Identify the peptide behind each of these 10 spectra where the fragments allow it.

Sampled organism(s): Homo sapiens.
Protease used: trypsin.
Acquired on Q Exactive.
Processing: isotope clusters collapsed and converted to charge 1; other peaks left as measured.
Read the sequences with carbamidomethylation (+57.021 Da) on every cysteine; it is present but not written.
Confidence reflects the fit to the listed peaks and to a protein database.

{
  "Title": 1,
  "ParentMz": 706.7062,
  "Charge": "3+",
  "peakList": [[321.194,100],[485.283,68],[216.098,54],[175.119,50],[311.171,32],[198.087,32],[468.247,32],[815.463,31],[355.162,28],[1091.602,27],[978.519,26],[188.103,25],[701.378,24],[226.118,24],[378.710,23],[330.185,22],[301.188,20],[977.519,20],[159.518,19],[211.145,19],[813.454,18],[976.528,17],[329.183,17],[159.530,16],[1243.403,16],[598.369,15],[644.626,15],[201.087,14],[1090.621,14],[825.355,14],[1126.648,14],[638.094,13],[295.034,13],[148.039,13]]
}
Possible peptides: {"LPQEPGREQVVEDRPVGGR": "high, 90%"}
Cleavages seen: 6 of 18
Assigned peaks: 175.119 is y_1; 485.283 is y_5; 321.194 is y_6 2+; 378.710 is y_7 2+; 211.145 is b_2; 468.247 is b_4; 311.171 is internal-PVGG; 355.162 is internal-PQE

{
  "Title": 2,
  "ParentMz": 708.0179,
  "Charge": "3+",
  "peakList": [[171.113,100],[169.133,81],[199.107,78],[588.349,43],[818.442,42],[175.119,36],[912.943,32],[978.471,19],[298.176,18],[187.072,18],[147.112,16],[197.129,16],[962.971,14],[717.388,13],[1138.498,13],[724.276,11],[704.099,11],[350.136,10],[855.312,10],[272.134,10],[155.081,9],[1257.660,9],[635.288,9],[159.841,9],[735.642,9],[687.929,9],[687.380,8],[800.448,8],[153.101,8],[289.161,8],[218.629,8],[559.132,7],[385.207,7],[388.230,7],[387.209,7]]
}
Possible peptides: {"TPVSDRVTKCCTESLVNR": "very high, 99%"}
Cleavages seen: 11 of 17
Assigned peaks: 175.119 is y_1; 289.161 is y_2; 388.230 is y_3; 588.349 is y_5; 717.388 is y_6; 818.442 is y_7; 978.471 is y_8; 1138.498 is y_9; 912.943 is y_15 2+; 199.107 is b_2; 298.176 is b_3; 385.207 is b_4; 272.134 is y_2-NH3; 171.113 is a_2; 169.133 is internal-PV-CO; 197.129 is internal-PV

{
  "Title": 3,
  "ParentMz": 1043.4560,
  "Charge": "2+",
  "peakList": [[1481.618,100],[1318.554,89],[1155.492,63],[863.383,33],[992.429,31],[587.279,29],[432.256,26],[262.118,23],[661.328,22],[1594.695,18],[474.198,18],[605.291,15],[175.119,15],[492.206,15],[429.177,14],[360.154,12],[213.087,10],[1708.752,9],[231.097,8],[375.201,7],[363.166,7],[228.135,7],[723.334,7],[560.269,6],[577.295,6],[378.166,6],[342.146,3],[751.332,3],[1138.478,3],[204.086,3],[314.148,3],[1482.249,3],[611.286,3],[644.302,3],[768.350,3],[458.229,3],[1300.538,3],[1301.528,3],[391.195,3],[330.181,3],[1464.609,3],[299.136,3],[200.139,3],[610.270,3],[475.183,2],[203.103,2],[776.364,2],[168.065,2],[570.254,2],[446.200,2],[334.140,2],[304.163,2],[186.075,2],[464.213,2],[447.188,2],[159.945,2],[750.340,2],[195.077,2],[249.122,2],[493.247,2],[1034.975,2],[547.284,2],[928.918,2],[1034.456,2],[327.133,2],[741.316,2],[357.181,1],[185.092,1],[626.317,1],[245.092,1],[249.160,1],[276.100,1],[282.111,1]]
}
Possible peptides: {"ETFNLYYYESDNDKER": "very high, 99%"}
Cleavages seen: 14 of 15
Assigned peaks: 175.119 is y_1; 304.163 is y_2; 432.256 is y_3; 547.284 is y_4; 661.328 is y_5; 776.364 is y_6; 863.383 is y_7; 992.429 is y_8; 1155.492 is y_9; 1318.554 is y_10; 1481.618 is y_11; 741.316 is y_11 2+; 1594.695 is y_12; 1708.752 is y_13; 231.097 is b_2; 378.166 is b_3; 492.206 is b_4; 605.291 is b_5; 768.350 is b_6; 644.302 is y_5-NH3; 1138.478 is y_9-NH3; 1300.538 is y_10-H2O; 1301.528 is y_10-NH3; 1464.609 is y_11-NH3; 213.087 is b_2-H2O; 360.154 is b_3-H2O; 474.198 is b_4-H2O; 475.183 is b_4-NH3; 587.279 is b_5-H2O; 750.340 is b_6-H2O; 751.332 is b_6-NH3; 203.103 is a_2; 464.213 is a_4; 577.295 is a_5; 1034.456 is precursor-H2O 2+; 200.139 is internal-NL-CO; 228.135 is internal-NL; 249.122 is internal-TF; 262.118 is internal-FN; 299.136 is internal-YY-CO; 327.133 is internal-YY; 363.166 is internal-TFN; 375.201 is internal-FNL; 391.195 is internal-NLY

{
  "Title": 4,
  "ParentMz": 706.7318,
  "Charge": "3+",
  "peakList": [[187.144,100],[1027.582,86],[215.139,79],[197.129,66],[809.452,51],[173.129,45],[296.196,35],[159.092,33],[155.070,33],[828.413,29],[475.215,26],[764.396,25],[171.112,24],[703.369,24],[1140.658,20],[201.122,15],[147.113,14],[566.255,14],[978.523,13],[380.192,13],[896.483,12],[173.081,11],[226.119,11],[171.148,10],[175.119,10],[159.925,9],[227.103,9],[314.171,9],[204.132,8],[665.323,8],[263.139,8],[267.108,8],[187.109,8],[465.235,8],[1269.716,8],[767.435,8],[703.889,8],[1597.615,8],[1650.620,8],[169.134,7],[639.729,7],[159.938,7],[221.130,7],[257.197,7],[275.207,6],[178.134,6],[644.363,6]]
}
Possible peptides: {"ITVVDALHEIPVKKGEGAEL": "high, 90%"}
Cleavages seen: 7 of 19
Assigned peaks: 703.369 is y_7; 1027.582 is y_10; 1140.658 is y_11; 1269.716 is y_12; 703.889 is y_13 2+; 215.139 is b_2; 978.523 is b_9; 644.363 is b_12 2+; 314.171 is y_3-H2O; 197.129 is b_2-H2O; 296.196 is b_3-H2O; 187.144 is a_2; 173.129 is internal-TV-CO; 201.122 is internal-TV; 257.197 is internal-KK; 267.108 is internal-HE; 380.192 is internal-LHE

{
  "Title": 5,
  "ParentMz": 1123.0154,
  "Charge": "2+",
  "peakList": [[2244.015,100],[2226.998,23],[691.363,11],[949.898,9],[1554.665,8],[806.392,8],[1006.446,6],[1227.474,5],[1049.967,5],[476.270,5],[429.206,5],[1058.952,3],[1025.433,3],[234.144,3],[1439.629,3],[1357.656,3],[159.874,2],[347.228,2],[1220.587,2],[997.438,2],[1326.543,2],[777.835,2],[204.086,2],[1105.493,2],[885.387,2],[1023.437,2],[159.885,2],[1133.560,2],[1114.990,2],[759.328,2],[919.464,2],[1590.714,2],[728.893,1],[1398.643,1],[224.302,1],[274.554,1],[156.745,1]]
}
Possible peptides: {"KANDESNEHSDVIDSQELSK": "very high, 99%"}
Cleavages seen: 15 of 19
Assigned peaks: 234.144 is y_2; 347.228 is y_3; 476.270 is y_4; 691.363 is y_6; 806.392 is y_7; 919.464 is y_8; 1133.560 is y_10; 1220.587 is y_11; 1357.656 is y_12; 1023.437 is y_18 2+; 1058.952 is y_19 2+; 429.206 is b_4; 759.328 is b_7; 1025.433 is b_9; 1227.474 is b_11; 1326.543 is b_12; 1439.629 is b_13; 1554.665 is b_14; 777.835 is b_14 2+; 885.387 is b_16 2+; 949.898 is b_17 2+; 1006.446 is b_18 2+; 1049.967 is b_19 2+; 997.438 is b_18-H2O 2+

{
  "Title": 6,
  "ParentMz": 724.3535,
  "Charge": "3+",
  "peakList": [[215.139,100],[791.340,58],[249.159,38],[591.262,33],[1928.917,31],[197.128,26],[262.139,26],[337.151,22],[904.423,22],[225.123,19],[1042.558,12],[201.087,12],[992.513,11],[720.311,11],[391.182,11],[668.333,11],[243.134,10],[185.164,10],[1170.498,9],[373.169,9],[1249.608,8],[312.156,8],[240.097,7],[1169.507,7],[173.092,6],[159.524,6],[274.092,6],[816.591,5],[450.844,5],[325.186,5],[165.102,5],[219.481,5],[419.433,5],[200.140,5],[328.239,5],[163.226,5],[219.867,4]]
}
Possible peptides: {"ELSAERPLNEQIAEAEEDK": "high, 90%"}
Cleavages seen: 6 of 18
Assigned peaks: 262.139 is y_2; 391.182 is y_3; 591.262 is y_5; 791.340 is y_7; 904.423 is y_8; 1928.917 is y_17; 243.134 is b_2; 373.169 is y_3-H2O; 225.123 is b_2-H2O; 312.156 is b_3-H2O; 668.333 is b_6-H2O; 992.513 is b_9-H2O; 1249.608 is b_11-H2O; 215.139 is a_2; 173.092 is internal-AE-CO; 201.087 is internal-AE; 325.186 is internal-PLN

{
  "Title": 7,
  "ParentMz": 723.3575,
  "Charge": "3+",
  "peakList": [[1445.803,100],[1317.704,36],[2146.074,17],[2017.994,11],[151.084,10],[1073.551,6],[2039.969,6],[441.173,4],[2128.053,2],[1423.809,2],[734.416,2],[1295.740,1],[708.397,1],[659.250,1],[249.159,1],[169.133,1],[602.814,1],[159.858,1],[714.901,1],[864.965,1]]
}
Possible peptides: {"HQRVHTGEKPFKCAQCGK": "low, 60%"}
Assigned peaks: 1073.551 is b_9; 1317.704 is b_11; 1445.803 is b_12

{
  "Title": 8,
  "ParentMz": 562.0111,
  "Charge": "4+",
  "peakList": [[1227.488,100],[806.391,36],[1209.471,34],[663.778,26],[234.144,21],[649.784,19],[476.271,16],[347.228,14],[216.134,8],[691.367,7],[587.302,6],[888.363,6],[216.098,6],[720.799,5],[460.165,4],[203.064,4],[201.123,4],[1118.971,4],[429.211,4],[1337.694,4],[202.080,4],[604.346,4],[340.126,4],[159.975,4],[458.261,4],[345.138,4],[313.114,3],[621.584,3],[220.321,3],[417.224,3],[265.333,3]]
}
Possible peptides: {"KANDESNEHSDVIDSQELSK": "high, 90%"}
Cleavages seen: 9 of 19
Assigned peaks: 234.144 is y_2; 347.228 is y_3; 476.271 is y_4; 691.367 is y_6; 806.391 is y_7; 429.211 is b_4; 888.363 is b_8; 1227.488 is b_11; 663.778 is b_12 2+; 216.134 is y_2-H2O; 458.261 is y_4-H2O; 587.302 is y_5-NH3; 1209.471 is b_11-H2O; 201.123 is internal-LS; 202.080 is internal-SN; 203.064 is internal-SD; 216.098 is internal-SQ; 340.126 is internal-HSD; 345.138 is internal-SQE; 460.165 is internal-ESNE

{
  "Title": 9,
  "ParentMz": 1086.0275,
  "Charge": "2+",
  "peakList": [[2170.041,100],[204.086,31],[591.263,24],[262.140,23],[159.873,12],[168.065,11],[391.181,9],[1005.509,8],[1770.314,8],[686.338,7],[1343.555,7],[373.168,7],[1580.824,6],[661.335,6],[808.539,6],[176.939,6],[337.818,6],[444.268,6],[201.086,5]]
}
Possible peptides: {"ELSAERPLNEQIAEAEEDK": "low, 60%"}
Assigned peaks: 262.140 is y_2; 391.181 is y_3; 591.263 is y_5; 686.338 is b_6; 373.168 is y_3-H2O

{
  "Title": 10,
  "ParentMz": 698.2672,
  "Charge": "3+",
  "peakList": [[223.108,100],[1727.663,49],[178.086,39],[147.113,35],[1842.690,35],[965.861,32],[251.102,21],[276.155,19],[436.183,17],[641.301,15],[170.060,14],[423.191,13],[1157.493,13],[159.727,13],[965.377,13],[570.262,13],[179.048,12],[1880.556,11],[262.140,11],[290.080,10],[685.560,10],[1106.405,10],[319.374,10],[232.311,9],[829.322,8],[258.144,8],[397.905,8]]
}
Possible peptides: {"AGPEEEEEEEEEDEEGEK": "low, 60%"}
Assigned peaks: 147.113 is y_1; 276.155 is y_2; 258.144 is y_2-H2O